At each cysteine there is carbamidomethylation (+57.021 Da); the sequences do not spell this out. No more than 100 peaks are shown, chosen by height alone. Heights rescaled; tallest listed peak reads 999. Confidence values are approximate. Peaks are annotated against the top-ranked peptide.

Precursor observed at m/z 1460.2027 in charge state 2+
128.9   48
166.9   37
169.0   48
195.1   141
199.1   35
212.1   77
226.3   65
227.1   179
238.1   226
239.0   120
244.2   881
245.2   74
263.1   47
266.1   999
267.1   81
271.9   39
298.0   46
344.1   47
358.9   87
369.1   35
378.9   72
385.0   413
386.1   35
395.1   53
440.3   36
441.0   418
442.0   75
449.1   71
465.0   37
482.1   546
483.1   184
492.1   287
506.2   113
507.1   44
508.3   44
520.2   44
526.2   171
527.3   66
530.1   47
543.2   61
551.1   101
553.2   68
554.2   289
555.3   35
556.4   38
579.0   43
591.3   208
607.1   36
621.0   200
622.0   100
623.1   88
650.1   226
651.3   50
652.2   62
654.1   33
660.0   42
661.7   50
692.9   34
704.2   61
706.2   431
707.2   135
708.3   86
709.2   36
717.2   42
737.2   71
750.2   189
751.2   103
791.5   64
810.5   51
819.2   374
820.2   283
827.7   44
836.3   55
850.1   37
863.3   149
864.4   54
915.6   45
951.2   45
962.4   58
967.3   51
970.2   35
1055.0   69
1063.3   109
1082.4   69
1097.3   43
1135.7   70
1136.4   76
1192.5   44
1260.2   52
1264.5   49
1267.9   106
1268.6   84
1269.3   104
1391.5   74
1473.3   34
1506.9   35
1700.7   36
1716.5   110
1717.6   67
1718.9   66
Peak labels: y2 +PK (244.2), y3 +D (358.9), y4 +F (506.2), y5 +D (621.0), y6 +E (750.2), y7 +L (863.3), y8 +V (962.4), y9 +T (1063.3), y12 +AEQ (1391.5), y23^2+ (1267.9), b2 +(pyro)-QC (271.9), b3 +L (385.0), b4 +P (482.1), b5 +P (579.0), b6 +A (650.1), y1-H2O (128.9), b4-NH3 (465.0), a5 (551.1), a16 (1700.7), b3 13C (386.1), b4 13C (483.1), y4 13C (507.1), y5 13C (622.0), b6 13C (651.3), y6 13C (751.2), y7 13C (864.4)
Peptide: (pyro)-QCLPPAPEVDIPIDAEQTVLEDFDPK
Chance of being right: 0.98
Mass error: +0.4 ppm; Explained intensity: 35%; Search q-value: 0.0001; Protein match: DnaJ-like-2, isoform A (Droj2, Q9VFV9)

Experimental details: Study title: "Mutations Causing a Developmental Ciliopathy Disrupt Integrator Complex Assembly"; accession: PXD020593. The study's record names Drosophila melanogaster and Homo sapiens. Conditions of this sample: strain: S2. The proteins underwent trypsin digestion. Note that the instrument was Orbitrap Fusion. The fragment scans are low resolution (about ±0.5 m/z).